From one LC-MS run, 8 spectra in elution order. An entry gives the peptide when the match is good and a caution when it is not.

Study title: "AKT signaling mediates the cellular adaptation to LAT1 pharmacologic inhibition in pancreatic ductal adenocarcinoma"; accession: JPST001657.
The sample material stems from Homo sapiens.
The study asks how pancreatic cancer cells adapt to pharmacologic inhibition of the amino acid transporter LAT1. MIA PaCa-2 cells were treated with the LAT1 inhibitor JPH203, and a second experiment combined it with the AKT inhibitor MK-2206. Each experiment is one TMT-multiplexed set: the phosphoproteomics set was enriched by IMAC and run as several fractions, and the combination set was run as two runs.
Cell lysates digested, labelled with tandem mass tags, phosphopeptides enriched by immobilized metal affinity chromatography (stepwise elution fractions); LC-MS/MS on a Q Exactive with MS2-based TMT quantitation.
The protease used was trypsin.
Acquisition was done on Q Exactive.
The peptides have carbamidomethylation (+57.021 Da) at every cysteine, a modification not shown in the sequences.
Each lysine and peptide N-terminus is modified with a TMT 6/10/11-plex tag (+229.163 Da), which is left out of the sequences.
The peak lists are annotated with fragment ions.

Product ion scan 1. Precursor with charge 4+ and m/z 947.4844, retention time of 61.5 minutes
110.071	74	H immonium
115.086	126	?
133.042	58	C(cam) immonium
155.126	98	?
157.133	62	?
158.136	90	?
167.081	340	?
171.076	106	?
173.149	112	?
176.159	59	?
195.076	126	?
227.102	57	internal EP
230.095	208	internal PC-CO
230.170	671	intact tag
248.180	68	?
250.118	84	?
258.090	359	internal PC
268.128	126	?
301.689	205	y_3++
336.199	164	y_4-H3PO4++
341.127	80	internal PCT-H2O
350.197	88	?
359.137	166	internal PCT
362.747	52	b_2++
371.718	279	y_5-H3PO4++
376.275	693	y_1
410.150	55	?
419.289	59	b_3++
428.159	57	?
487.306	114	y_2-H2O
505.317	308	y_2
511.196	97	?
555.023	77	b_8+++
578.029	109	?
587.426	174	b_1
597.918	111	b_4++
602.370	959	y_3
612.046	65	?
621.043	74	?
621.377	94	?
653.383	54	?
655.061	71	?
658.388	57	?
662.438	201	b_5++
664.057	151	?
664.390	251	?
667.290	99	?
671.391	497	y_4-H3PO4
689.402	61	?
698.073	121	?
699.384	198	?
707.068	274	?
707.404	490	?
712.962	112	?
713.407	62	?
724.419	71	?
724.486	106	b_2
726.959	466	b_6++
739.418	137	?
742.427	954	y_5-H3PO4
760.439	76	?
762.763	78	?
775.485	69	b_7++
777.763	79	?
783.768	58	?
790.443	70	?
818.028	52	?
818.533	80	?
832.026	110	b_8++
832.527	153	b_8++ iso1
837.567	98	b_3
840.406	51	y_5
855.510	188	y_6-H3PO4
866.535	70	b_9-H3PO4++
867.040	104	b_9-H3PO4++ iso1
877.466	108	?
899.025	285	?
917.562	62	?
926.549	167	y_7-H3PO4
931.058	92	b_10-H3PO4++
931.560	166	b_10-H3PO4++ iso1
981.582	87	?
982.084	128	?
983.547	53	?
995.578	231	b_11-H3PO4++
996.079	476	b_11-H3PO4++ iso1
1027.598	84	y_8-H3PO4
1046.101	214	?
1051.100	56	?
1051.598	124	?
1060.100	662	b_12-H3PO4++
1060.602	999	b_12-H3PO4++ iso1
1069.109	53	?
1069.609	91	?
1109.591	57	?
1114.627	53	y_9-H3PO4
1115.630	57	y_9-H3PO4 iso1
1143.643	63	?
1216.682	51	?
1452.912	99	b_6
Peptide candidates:
1) KHIKEEPLS(+79.97)EEEPCTSTAIAS(+79.97)PEK - 99%
Mass error: +1.9 ppm
Matched intensity: 64%
Cleavages seen: 12 of 23
Observed mass: 3785.908 Da
Residues whose order the peaks leave open: S9-I19, A20-S21

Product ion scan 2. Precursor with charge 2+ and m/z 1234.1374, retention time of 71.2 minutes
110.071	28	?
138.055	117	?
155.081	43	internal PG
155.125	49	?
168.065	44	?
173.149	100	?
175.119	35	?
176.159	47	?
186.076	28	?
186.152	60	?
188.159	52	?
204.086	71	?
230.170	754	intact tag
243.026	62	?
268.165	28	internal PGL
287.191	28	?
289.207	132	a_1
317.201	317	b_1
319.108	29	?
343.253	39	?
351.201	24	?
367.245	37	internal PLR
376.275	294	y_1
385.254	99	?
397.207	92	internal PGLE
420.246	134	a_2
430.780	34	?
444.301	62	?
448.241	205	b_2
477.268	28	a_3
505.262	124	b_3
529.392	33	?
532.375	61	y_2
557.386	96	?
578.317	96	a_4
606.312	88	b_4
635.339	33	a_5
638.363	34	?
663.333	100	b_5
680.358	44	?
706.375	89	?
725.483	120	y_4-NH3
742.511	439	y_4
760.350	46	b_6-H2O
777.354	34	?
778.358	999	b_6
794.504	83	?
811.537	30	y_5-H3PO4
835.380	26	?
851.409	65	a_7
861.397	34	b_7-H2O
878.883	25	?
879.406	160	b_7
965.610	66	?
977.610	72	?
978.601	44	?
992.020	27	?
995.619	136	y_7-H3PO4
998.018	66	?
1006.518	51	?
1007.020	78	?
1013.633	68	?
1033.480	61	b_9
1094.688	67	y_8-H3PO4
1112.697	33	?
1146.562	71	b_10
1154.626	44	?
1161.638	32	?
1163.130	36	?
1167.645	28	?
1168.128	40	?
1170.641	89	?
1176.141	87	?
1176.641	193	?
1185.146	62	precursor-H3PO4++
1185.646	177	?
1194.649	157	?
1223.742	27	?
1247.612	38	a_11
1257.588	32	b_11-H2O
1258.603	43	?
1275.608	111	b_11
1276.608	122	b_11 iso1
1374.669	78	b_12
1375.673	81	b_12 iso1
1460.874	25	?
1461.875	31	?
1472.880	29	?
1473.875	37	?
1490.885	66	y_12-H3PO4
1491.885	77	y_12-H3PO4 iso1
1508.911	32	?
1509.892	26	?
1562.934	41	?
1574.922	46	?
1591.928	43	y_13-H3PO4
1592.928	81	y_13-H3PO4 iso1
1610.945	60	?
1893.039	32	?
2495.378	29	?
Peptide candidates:
1) SMGTGDTPGLEVPSS(+79.97)PLRK - 95%
Mass error: +0.3 ppm
Matched intensity: 63%
Cleavages seen: 14 of 18
Observed mass: 2466.260 Da
Residues whose order the peaks leave open: P8-G9, P13-S15, P16-L17

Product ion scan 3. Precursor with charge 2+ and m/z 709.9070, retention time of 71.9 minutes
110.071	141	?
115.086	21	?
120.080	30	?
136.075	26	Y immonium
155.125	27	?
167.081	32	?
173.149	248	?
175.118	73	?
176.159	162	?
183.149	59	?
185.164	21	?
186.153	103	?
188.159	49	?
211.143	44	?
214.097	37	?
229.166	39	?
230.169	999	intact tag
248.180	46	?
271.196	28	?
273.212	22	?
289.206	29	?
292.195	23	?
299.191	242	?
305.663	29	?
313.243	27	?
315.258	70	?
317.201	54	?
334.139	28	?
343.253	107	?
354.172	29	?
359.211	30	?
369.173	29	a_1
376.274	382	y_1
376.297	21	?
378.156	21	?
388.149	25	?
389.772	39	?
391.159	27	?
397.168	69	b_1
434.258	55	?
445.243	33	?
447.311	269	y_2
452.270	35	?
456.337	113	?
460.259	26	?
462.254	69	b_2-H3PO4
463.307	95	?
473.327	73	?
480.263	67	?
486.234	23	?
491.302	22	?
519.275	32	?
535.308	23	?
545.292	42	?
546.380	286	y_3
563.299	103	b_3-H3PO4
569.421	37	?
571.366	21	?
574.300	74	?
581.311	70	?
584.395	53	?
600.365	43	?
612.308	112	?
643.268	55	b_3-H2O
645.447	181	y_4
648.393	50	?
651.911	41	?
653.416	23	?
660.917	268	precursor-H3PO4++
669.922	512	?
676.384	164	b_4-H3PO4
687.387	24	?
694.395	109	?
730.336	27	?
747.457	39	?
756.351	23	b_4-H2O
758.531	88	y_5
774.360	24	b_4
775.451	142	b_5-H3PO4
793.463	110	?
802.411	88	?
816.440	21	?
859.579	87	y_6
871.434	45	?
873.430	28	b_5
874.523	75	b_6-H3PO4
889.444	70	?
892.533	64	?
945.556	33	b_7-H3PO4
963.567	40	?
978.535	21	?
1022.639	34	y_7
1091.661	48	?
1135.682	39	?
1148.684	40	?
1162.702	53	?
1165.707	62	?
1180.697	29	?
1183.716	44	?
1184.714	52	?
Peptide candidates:
1) S(+79.97)YTLVVAK - 99%
Mass error: +0.5 ppm
Matched intensity: 42%
Cleavages seen: 7 of 7
Observed mass: 1417.799 Da
Residues whose order the peaks leave open: none

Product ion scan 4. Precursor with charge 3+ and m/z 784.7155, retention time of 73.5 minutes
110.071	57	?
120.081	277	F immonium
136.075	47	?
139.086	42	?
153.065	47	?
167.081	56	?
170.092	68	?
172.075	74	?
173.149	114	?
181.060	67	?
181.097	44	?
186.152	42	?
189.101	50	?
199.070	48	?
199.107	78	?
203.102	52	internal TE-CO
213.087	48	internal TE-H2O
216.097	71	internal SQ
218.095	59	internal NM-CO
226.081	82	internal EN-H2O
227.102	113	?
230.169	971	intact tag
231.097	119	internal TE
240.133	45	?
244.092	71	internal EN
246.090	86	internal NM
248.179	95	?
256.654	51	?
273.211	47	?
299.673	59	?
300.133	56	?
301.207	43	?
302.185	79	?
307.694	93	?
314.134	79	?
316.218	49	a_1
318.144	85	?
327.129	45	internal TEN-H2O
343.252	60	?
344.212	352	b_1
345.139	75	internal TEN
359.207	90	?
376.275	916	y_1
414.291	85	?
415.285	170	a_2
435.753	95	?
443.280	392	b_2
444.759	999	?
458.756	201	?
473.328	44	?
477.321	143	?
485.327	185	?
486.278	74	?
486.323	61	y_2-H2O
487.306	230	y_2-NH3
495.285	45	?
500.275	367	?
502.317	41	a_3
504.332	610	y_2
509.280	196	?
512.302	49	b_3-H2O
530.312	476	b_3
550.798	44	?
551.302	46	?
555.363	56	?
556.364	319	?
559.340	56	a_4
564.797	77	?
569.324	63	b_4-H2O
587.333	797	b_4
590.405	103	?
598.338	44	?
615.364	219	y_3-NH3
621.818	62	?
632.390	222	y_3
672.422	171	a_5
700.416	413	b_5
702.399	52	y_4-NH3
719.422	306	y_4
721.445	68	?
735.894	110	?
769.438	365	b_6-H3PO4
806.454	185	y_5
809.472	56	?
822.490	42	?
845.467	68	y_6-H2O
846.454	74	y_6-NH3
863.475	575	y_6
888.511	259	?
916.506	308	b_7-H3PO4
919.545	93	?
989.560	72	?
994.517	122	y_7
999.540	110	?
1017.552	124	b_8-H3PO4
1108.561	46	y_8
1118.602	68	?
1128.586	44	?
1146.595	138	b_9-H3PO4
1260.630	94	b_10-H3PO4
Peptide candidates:
1) NVSGIS(+79.97)FTENMGSSQQK - 99%
Mass error: +0.5 ppm
Matched intensity: 62%
Cleavages seen: 13 of 16
Observed mass: 2351.125 Da
Residues whose order the peaks leave open: S6-E9

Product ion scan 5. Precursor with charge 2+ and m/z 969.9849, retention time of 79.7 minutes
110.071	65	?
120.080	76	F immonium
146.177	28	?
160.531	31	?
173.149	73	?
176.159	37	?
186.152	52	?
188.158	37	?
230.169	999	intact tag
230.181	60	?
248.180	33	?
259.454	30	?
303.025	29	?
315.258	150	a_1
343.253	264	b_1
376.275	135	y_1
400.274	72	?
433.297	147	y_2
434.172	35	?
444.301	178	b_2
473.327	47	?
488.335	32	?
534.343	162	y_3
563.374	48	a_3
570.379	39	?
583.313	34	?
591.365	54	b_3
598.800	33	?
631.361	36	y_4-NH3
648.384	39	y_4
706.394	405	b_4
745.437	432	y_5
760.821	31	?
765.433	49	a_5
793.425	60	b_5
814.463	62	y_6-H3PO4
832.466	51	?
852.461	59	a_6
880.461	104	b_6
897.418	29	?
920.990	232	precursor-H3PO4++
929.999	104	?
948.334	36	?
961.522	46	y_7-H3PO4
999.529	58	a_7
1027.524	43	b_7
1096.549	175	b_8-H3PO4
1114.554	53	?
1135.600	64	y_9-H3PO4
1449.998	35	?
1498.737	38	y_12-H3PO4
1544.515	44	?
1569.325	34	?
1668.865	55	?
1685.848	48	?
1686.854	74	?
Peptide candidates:
1) LTFDSSFS(+79.97)PNTGK - 99%
Mass error: +0.6 ppm
Matched intensity: 75%
Cleavages seen: 12 of 12
Observed mass: 1937.955 Da
Residues whose order the peaks leave open: none

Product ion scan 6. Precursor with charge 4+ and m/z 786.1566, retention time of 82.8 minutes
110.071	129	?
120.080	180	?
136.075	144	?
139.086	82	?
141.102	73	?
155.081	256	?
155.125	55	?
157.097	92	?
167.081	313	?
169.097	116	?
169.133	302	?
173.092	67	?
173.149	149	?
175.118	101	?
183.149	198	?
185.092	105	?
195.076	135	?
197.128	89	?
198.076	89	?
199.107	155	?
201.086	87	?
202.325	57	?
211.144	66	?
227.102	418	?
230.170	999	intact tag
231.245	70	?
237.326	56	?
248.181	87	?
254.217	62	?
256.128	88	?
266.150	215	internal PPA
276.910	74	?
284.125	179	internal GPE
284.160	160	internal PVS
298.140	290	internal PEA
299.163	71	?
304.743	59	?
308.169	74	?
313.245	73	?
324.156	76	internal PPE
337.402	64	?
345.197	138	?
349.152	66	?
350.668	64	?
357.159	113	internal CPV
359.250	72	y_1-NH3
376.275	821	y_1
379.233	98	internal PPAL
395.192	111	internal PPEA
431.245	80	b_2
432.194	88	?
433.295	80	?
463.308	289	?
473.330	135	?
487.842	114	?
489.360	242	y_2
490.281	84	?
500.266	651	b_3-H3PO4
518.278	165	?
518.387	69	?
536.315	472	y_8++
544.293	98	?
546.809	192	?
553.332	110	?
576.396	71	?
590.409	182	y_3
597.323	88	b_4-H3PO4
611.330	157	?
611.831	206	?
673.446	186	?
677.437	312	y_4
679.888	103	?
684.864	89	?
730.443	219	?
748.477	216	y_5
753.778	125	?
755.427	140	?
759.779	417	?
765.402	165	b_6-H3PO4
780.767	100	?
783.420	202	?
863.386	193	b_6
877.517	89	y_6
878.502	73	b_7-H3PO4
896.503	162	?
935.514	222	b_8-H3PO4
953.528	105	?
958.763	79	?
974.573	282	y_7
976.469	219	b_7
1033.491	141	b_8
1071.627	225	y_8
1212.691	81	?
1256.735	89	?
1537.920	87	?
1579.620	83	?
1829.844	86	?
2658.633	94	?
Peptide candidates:
1) SNS(+79.97)PPALGPEACPVSLPSPPEASTLK - 95%
Mass error: +3.3 ppm
Matched intensity: 44%
Cleavages seen: 12 of 25
Observed mass: 3140.597 Da
Residues whose order the peaks leave open: S1-N2, S3-A6, P9-S18

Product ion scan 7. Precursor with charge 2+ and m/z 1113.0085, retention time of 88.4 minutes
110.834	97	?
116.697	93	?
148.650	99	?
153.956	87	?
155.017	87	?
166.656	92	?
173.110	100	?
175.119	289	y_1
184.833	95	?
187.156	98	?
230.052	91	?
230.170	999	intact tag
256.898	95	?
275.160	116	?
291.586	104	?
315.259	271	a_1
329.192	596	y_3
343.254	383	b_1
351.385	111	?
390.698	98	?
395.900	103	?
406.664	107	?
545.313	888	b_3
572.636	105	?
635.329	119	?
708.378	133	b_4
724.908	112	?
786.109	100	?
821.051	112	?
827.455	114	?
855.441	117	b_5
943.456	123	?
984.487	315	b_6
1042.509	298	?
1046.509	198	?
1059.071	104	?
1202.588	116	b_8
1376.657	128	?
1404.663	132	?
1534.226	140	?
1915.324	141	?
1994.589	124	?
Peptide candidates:
1) ISDYFEFAGGSAPGTS(+79.97)PGR - 75%
2) ISDYFEFAGGS(+79.97)APGTSPGR - 10%
3) ISDYFEFAGGSAPGT(+79.97)SPGR - 5%
Observed mass: 2224.002 Da

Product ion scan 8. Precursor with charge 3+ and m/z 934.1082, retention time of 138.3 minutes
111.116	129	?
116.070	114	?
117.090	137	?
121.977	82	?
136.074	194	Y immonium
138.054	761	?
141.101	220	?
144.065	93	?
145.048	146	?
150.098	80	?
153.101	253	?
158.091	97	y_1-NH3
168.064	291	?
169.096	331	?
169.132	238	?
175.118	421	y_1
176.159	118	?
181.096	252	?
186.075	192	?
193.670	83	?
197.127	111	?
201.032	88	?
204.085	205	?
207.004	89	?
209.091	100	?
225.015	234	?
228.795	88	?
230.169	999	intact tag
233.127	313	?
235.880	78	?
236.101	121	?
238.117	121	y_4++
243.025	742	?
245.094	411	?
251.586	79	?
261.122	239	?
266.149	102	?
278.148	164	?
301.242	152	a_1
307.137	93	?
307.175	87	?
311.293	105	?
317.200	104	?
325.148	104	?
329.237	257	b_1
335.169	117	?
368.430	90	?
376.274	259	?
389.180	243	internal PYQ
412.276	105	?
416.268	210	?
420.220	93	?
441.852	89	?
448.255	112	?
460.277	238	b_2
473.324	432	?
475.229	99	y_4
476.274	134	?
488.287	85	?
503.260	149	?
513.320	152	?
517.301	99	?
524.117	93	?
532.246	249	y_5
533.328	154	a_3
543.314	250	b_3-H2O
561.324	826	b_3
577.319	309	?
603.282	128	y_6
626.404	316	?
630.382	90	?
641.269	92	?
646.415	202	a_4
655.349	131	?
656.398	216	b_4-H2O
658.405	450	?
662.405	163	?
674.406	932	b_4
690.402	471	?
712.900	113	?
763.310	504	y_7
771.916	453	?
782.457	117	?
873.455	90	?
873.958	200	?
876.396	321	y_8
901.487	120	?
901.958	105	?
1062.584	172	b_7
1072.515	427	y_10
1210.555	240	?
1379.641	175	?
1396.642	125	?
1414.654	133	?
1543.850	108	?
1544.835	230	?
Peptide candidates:
1) VMTIPYQPM(+15.99)PASS(+79.97)PVICAGGQDR - 80%
2) VMTIPYQPM(+15.99)PAS(+79.97)SPVICAGGQDR - 15%
Observed mass: 2799.303 Da